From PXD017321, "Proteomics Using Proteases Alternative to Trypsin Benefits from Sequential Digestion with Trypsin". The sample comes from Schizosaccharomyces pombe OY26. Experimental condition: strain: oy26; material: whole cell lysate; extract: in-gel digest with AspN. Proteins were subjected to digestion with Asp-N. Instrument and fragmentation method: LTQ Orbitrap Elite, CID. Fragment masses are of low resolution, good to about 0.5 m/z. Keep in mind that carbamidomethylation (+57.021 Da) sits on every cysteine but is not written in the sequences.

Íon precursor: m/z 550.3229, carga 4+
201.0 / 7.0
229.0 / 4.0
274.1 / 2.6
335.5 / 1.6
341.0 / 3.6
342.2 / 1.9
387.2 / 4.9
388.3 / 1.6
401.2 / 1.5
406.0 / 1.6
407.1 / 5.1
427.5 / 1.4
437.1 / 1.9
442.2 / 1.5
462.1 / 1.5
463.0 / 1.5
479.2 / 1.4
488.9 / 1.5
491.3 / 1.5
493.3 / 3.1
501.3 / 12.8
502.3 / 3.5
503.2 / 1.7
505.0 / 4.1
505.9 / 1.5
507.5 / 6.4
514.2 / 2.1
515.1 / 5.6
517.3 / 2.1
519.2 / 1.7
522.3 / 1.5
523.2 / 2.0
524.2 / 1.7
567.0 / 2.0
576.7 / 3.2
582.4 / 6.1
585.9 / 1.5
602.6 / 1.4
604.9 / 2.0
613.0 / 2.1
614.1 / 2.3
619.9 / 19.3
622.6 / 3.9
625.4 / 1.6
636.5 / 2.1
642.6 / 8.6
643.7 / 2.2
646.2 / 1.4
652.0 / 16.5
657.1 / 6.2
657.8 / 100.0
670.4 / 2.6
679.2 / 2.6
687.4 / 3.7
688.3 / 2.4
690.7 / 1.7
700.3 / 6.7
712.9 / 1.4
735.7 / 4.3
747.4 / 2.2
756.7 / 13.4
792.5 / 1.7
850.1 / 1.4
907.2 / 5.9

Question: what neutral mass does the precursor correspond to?
Multiplying (m/z − 1.00728) by 4 gives a neutral mass of 2197.262 Da.

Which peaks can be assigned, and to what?
a2 201.0
b2 229.0
y2 274.1
y3 387.2
y3 isotope 388.3
y4 501.3
y4 isotope 502.3
y16+++ 619.9
b17+++ 642.6
y17+++ 657.8
y5 687.4
b14++ or y12++ 756.7

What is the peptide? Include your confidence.
DILLSGSRDKSIILWNLVR (0.99)

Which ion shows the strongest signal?
The m/z 657.8 peak is y17+++, meaning the last 17 residues (LLSGSRDKSIILWNLVR), charge 3+.

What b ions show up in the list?
b2 and b17.

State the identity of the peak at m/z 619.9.
The ion at m/z 619.9 is y16+++, corresponding to the last 16 residues (LSGSRDKSIILWNLVR), charge 3+.

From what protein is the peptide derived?
Small ribosomal subunit protein RACK1 (cpc2, Q10281), residues 29 to 47.